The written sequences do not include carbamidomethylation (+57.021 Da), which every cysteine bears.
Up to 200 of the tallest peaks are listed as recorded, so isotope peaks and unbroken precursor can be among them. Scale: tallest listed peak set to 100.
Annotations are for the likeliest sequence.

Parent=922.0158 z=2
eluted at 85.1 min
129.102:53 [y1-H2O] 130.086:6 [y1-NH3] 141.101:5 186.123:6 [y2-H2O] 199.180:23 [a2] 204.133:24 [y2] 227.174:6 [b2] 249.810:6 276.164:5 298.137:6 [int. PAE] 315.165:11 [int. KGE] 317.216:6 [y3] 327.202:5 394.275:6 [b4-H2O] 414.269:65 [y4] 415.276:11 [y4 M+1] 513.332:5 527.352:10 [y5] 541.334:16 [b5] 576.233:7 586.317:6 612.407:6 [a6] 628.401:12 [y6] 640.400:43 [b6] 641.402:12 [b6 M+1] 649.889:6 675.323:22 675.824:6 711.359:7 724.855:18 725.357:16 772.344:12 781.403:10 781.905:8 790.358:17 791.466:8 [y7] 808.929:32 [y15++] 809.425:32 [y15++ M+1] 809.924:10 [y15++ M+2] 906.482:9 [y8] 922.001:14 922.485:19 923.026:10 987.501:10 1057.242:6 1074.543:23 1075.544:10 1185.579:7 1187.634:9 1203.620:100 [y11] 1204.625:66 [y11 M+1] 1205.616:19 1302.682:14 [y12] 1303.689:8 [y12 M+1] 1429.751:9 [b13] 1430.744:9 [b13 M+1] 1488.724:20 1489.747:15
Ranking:
1. LIKGEVPAEDYTLPIGK [99%]
Modified residues: none
Elemental formula: C85H139N19O26
Calculated mass: 1842.0139 Da
Precursor mass error: +1.7 ppm
Taxon: Bacillus atrophaeus
Measured neutral mass: 1842.017 Da
Order taken from the database: K3-E5, P7-E9, G16-K17

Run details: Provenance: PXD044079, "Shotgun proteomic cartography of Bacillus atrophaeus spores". The sample comes from Bacillus atrophaeus ATCC 9372. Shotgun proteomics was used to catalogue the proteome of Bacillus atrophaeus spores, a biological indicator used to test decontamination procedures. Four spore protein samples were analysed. Conditions of this sample: strain: ATCC 9372; material: spores; extract: SDS-PAGE single band, trypsin digest. The sample was digested using trypsin. The experiment used Q Exactive HF as its mass spectrometer.